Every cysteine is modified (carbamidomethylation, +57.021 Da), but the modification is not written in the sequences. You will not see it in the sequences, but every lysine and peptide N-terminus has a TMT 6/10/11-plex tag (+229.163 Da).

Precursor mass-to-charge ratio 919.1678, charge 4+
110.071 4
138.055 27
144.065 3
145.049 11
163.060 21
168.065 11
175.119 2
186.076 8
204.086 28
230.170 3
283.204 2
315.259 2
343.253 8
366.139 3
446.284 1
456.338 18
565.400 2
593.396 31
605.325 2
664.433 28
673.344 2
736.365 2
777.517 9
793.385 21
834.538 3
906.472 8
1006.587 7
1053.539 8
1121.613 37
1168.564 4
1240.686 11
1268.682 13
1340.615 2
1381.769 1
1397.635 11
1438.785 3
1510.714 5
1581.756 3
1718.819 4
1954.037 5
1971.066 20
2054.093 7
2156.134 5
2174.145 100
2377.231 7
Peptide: LLHALGGDDFLGMLN[Glycan:HexNAc2Hex8]R
Match confidence: highly likely
Mods: an N-glycan of composition HexNAc2Hex8 on N15 | Chemical formula: C149[13C]4H250N25[15N]O74S | Monoisotopic mass: 3672.6424 Da | Matched intensity: 76% | Bond coverage: 13 of 15 | Source protein: Prenylcysteine oxidase 1 (PCYOX1, Q9UHG3) | Location: 182-197 | Species: Homo sapiens | Observed mass: 3672.642 Da | Order taken from the database: M13-N15
Peaks accounted for:
110.071 4 Imm-H
138.055 27 oxonium HexNAc fragment
144.065 3 oxonium HexNAc fragment
145.049 11 unknown
163.060 21 unknown
168.065 11 oxonium HexNAc-2H2O
175.119 2 y1
186.076 8 oxonium HexNAc-H2O
204.086 28 oxonium HexNAc
230.170 3 tag ion
283.204 2 unknown
315.259 2 a1
343.253 8 b1
366.139 3 oxonium HexHexNAc
446.284 1 b7^2
456.338 18 b2
565.400 2 a3
593.396 31 b3
605.325 2 unknown
664.433 28 b4
673.344 2 unknown
736.365 2 unknown
777.517 9 b5
793.385 21 unknown
834.538 3 b6
906.472 8 unknown
1006.587 7 b8
1053.539 8 unknown
1121.613 37 b9
1168.564 4 unknown
1240.686 11 a10
1268.682 13 b10
1340.615 2 unknown
1381.769 1 b11
1397.635 11 unknown
1438.785 3 b12
1510.714 5 unknown
1581.756 3 unknown
1718.819 4 unknown
1954.037 5 unknown
1971.066 20 Y0
2054.093 7 unknown
2156.134 5 unknown
2174.145 100 Y1
2377.231 7 Y2

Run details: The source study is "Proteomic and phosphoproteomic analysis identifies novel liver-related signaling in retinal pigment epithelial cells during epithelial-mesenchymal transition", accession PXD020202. Derived from Homo sapiens. Experimental condition: strain: hiPSC-derived retinal pigment epithelium (from IMR-90 fibroblast iPSCs); material: cells. Proteolysis was carried out with trypsin. The instrument used was Q Exactive. The software merged each recognised isotope cluster into one peak at charge 1.